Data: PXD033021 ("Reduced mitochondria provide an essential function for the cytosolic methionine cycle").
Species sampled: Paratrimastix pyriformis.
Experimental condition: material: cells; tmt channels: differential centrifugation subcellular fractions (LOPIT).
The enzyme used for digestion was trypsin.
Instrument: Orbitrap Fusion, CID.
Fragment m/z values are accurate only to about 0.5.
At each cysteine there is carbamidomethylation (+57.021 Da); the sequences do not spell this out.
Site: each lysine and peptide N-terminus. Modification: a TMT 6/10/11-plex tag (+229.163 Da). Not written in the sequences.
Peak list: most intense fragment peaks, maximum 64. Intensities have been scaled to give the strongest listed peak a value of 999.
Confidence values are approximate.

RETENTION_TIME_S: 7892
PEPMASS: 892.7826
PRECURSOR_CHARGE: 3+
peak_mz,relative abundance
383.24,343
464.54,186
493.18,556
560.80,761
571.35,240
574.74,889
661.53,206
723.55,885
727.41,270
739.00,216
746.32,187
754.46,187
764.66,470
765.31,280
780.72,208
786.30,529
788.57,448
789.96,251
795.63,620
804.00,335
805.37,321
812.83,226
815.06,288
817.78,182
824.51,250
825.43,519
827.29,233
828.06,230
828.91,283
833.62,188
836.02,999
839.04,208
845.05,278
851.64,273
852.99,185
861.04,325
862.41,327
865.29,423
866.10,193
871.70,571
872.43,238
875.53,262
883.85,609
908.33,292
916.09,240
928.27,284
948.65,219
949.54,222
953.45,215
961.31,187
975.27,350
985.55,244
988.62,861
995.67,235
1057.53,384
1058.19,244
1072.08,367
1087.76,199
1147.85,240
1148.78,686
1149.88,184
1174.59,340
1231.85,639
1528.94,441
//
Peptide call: IIDHGYGYPAEGSVYFDVAAFR (prob. 0.99)
Precursor mass error: +1.4 ppm
Intensity explained: 32%
Bonds covered: 10 of 21
Protein match: cysteine--tRNA ligase (PAPYR_3991, A0ABQ8UL42)
Location: 149-170
Protein's organism: Paratrimastix pyriformis
Neutral mass: 2675.326 Da
Order not shown by the fragments: I1-D3, H4-G5, Y6-Y8, P9-E11, F16-D17, A19-R22
Annotated peaks: 383.24 [b5++] | 464.54 [y4+] | 571.35 [b3+] | 661.53 [y6-NH3+] | 723.55 [b11++] | 765.31 [y14++] | 795.63 [b13++] | 825.43 [y7+] | 845.05 [b14++] | 988.62 [y8+] | 1057.53 [b17++] | 1087.76 [y9+] | 1148.78 [b8+] | 1149.88 [b8+ M+1] | 1174.59 [y10+] | 1231.85 [y11+] | 1528.94 [y14+]